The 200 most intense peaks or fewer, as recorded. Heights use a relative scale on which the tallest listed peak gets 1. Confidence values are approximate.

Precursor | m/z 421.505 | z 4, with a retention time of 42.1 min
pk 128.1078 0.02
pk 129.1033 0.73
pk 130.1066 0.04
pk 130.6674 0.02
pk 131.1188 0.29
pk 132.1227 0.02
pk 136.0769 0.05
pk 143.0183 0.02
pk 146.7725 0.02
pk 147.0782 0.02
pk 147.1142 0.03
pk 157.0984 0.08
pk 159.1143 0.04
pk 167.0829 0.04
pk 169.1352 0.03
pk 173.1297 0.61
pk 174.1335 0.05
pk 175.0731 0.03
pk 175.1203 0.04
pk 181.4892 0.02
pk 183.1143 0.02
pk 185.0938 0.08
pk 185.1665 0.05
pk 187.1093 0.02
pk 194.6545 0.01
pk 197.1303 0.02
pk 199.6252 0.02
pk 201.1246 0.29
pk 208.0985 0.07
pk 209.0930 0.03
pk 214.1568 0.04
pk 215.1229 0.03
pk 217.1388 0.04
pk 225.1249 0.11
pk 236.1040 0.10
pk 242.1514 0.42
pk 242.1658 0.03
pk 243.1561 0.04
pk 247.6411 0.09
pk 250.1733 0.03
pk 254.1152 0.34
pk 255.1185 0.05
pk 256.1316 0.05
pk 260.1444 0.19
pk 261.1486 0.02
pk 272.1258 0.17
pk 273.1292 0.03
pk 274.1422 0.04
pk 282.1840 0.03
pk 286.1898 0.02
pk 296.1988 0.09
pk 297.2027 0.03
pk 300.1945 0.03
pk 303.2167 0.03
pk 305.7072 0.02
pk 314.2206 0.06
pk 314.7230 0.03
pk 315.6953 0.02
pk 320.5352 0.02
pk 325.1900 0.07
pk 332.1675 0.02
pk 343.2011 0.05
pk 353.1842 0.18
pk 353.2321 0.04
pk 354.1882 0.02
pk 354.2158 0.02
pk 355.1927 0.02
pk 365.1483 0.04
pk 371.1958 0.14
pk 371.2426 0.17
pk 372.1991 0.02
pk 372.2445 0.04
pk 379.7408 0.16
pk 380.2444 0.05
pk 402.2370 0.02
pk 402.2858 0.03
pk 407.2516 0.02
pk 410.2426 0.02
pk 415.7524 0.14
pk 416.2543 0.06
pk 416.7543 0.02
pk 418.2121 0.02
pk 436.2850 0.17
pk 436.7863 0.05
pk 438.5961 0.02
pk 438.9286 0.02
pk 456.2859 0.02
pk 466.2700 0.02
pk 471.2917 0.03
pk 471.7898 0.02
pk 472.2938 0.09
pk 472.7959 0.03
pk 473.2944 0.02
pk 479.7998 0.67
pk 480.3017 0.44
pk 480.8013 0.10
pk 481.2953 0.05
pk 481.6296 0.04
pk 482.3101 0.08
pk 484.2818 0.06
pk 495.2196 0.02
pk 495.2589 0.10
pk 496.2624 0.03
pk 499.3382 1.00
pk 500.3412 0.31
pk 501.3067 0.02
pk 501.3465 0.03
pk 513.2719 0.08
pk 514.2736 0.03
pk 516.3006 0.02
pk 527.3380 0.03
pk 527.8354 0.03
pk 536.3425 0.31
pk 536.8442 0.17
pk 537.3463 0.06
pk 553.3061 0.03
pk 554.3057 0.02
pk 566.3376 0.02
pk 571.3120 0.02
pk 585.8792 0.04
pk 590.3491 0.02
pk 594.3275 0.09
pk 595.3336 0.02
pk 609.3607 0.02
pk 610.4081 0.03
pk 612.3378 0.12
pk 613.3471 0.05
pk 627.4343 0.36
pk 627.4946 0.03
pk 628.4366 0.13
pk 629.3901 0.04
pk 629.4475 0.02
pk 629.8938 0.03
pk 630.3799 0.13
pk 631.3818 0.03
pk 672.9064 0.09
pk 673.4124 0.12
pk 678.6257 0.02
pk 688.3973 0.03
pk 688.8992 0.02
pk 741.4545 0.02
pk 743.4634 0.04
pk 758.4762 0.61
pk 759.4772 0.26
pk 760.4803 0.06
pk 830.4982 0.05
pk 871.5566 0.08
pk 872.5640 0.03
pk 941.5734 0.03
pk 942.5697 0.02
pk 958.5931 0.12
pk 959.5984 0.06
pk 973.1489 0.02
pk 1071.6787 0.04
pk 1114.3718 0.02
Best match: LQPSSVISIMKPVRK
Reliability: almost certain
Chemical formula: C75H135N21O20S | Calculated mass: 1681.9913 Da | Measured neutral mass: 1681.991 Da
Explained peaks: 129.1033 = y1-H2O; 130.1066 = y1-H2O iso1; 147.0782 = internal-SS-CO; 147.1142 = y1; 157.0984 = internal-PS-CO; 159.1143 = internal-SV-CO; 167.0829 = internal-PS-H2O; 169.1352 = internal-PV-CO; 173.1297 = internal-IS-CO; 174.1335 = internal-IS-CO iso1; 175.0731 = internal-SS; 183.1143 = internal-IS-H2O; 185.0938 = internal-PS; 187.1093 = internal-SV; 197.1303 = internal-PV; 201.1246 = internal-IS; 214.1568 = a2; 225.1249 = b2-NH3; 242.1514 = b2; 243.1561 = b2 iso1; 250.1733 = y4++; 254.1152 = internal-PSS-H2O; 255.1185 = internal-PSS-H2O iso1; 256.1316 = internal-SSV-H2O; 260.1444 = internal-MK; 261.1486 = internal-MK iso1; 272.1258 = internal-PSS; 273.1292 = internal-PSS iso1; 274.1422 = internal-SSV; 282.1840 = internal-SVI-H2O; 286.1898 = y2-NH3; 300.1945 = internal-SVI; 303.2167 = y2; 305.7072 = y5-NH3++; 314.2206 = y5++; 314.7230 = y5++ iso1; 332.1675 = internal-SIM; 353.2321 = internal-PVR; 371.1958 = internal-PSSV; 372.1991 = internal-PSSV iso1; 379.7408 = y6++; 380.2444 = y6++ iso1; 402.2858 = y3; 436.2850 = y7++; 436.7863 = y7++ iso1; 471.2917 = y8-NH3++; 471.7898 = y8-NH3++ iso1; 479.7998 = y8++; 480.3017 = y8++ iso1; 480.8013 = y8++ iso2; 481.2953 = y13+++; 481.6296 = y13+++ iso1; 482.3101 = y4-NH3; 484.2818 = internal-PSSVI; 495.2589 = b5-H2O; 496.2624 = b5-H2O iso1; 499.3382 = y4; 500.3412 = y4 iso1; 501.3465 = y4 iso2; 513.2719 = b5; 514.2736 = b5 iso1; 527.3380 = y9-H2O++; 527.8354 = y9-H2O++ iso1; 536.3425 = y9++; 536.8442 = y9++ iso1; 537.3463 = y9++ iso2; 571.3120 = internal-PSSVIS; 585.8792 = y10++; 594.3275 = b6-H2O; 595.3336 = b6-H2O iso1; 610.4081 = y5-NH3; 612.3378 = b6; 627.4343 = y5; 628.4366 = y5 iso1; 629.3901 = y11++; 629.8938 = y11++ iso1; 672.9064 = y12++; 673.4124 = y12++ iso1; 741.4545 = y6-NH3; 758.4762 = y6; 759.4772 = y6 iso1; 760.4803 = y6 iso2; 871.5566 = y7; 872.5640 = y7 iso1; 941.5734 = y8-NH3; 942.5697 = y8-NH3 iso1; 958.5931 = y8; 959.5984 = y8 iso1; 1071.6787 = y9

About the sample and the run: Protein digestion was performed with trypsin. Which instrument and fragmentation? Orbitrap Exploris 480 and HCD.